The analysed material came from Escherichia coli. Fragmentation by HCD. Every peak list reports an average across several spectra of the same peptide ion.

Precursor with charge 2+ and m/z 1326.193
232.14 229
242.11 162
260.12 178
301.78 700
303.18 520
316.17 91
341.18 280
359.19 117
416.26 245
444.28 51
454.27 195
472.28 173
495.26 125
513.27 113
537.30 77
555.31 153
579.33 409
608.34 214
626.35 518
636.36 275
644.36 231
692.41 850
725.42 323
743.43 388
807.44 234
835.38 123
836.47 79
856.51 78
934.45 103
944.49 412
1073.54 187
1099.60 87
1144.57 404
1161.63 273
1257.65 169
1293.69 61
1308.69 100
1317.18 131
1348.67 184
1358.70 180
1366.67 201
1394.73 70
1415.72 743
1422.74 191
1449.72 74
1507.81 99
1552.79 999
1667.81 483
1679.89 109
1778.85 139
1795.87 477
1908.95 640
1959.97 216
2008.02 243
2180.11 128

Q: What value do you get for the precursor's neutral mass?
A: With 1.00728 as the proton mass, (m/z − 1.00728) × 2 = 2650.371 Da.

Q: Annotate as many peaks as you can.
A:
- 232.14: y(2)
- 242.11: b(3)-H2O
- 260.12: b(3)
- 303.18: y(3)
- 341.18: b(4)-H2O
- 359.19: b(4)
- 416.26: y(4)
- 444.28: a(5)
- 454.27: b(5)-H2O
- 472.28: b(5)
- 555.31: b(6)-H2O
- 579.33: y(5)
- 626.35: b(7)-H2O
- 644.36: b(7)
- 692.41: y(6)
- 725.42: b(8)-H2O
- 743.43: b(8)
- 807.44: y(7)
- 856.51: b(9)
- 944.49: y(8)
- 1073.54: y(9)
- 1099.60: b(11)
- 1144.57: y(10)
- 1257.65: y(11)
- 1293.69: b(13)
- 1317.18: p-H2O^2+
- 1358.70: y(12)
- 1394.73: b(14)
- 1415.72: y(13)
- 1507.81: b(15)
- 1552.79: y(14)
- 1667.81: y(15)
- 1778.85: y(16)-NH3
- 1795.87: y(16)
- 1908.95: y(17)
- 1959.97: b(19)
- 2008.02: y(18)
- 2180.11: y(20)

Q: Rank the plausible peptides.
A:
1) TGTVLTAVLQDHGTLAEHDIYIAGR (prob. 0.99)

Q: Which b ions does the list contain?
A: b3, b4, b5, b7, b8, b9, b11, b13, b14, b15 and b19.

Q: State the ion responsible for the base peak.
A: The signal at m/z 1552.79 corresponds to y(14), namely the last 14 residues (HGTLAEHDIYIAGR), charge 1+.